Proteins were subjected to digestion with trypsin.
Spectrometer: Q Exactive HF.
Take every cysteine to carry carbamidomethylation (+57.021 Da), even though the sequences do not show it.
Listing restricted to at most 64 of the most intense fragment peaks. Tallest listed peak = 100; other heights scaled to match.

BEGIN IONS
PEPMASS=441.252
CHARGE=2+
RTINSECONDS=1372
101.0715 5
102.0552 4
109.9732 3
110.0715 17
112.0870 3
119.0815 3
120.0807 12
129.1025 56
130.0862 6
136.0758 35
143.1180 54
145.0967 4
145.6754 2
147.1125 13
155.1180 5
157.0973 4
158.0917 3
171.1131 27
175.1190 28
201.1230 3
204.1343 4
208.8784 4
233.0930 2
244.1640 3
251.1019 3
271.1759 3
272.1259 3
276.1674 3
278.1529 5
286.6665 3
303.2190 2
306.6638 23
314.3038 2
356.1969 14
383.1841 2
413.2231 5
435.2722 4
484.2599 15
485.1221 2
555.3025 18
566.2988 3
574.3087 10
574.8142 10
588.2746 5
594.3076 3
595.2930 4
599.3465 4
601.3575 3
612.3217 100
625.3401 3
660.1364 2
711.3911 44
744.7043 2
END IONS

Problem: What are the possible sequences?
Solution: {"GLVGAAHTR": 0.99}

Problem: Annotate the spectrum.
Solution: imm H 110.07 | imm R-17 112.09 | internal VG-28 129.10 | a2 143.12 | internal VG 157.10 | y1-17 158.09 | b2 171.11 | y1 175.12 | y2 276.17 | y5(2+) 278.15 | y6(2+) 306.66 | y7(2+) 356.20 | y3 413.22 | y4 484.26 | y5 555.30 | y6-18 594.31 | y6-17 595.29 | y6 612.32 | y7 711.39

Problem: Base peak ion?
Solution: It is y6 at m/z 612.3217: the last 6 residues (GAAHTR), charge 1+.

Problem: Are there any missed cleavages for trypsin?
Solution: Missed sites: 0.

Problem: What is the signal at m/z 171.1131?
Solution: At m/z 171.1131: b2, corresponding to the first 2 residues (GL), charge 1+.